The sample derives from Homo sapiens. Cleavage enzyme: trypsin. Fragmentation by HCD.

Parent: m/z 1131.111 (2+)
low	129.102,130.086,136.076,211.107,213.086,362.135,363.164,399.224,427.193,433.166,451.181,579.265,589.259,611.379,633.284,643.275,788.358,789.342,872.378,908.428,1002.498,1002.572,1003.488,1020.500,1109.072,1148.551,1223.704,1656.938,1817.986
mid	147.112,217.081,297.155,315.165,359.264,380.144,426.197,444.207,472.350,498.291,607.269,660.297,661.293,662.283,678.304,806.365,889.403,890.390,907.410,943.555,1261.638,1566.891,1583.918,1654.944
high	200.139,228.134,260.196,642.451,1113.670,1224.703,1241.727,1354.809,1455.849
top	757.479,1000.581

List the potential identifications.
NLSEYAQTLQLGWN(deam)GLLVLK
Reliability: 0.99
Next best: none found

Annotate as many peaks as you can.
y1-H2O at 129.102, y1-NH3 at 130.086, immonium Y at 136.076, y1 at 147.112, a2 at 200.139, b2-NH3 at 211.107, int SE at 217.081, b2 at 228.134, y2 at 260.196, b3-H2O at 297.155, b3 at 315.165, y3 at 359.264, int SEY-H2O at 362.135, int YAQ at 363.164, int SEY at 380.144, int N(deam)GLL at 399.224, b4-H2O at 426.197, b4 at 444.207, int SEYA at 451.181, y4 at 472.350, b5-H2O at 589.259, b5 at 607.269, y6 at 642.451, b6-H2O at 660.297, b6 at 678.304, y7 at 757.479, b7-H2O at 788.358, b7-NH3 at 789.342, b7 at 806.365, b8-H2O at 889.403, b8-NH3 at 890.390, b8 at 907.410, y8 at 943.555, y9 at 1000.581, b9-H2O at 1002.498, b9 at 1020.500, y10 at 1113.670, b10 at 1148.551, y11-NH3 at 1224.703, y11 at 1241.727, b11 at 1261.638, y12 at 1354.809, y13 at 1455.849, y14-NH3 at 1566.891, y14 at 1583.918, y15 at 1654.944, y16 at 1817.986